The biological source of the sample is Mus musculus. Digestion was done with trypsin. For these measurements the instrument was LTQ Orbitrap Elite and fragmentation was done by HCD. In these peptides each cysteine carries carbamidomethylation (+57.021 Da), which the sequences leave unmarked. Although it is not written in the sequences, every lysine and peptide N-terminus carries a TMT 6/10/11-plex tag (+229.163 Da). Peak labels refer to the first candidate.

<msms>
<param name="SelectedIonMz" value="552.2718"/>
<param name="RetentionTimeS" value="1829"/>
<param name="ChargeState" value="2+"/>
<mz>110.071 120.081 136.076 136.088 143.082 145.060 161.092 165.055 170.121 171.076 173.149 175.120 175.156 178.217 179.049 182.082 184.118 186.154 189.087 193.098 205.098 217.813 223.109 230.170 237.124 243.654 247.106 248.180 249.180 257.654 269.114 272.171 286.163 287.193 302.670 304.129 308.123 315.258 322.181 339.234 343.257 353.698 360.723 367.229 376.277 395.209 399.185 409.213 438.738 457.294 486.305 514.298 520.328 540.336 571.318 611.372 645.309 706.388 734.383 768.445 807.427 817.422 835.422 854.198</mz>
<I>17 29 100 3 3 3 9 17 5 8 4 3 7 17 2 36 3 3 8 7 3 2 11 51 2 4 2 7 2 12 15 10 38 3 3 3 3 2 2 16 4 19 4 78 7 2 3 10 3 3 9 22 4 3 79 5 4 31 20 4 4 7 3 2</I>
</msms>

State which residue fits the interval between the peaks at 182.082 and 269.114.
The spacing comes out at 87.032. That corresponds to serine (S), residue mass 87.032.

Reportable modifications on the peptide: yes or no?
Negative.

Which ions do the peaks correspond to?
y1 +Y at 182.08; y2 +S at 269.11; b1 +H at 367.23; b2 +F at 514.30; b3 +G at 571.32; b4 +Y at 734.38; b5 +T at 835.42; b5-H2O at 817.42; b5-H2O 2+ at 409.21; a1 at 339.23; a2 at 486.31; a4 at 706.39; internal TS-CO at 161.09; internal TS-H2O at 171.08; internal TS at 189.09; internal FG at 205.10; H immonium at 110.07; F immonium at 120.08; Y immonium at 136.08; cleaved tag at 230.17

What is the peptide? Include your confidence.
1. HFGYTSY: 98%

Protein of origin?
Cathepsin B (Ctsb, P10605), residues 224 to 230.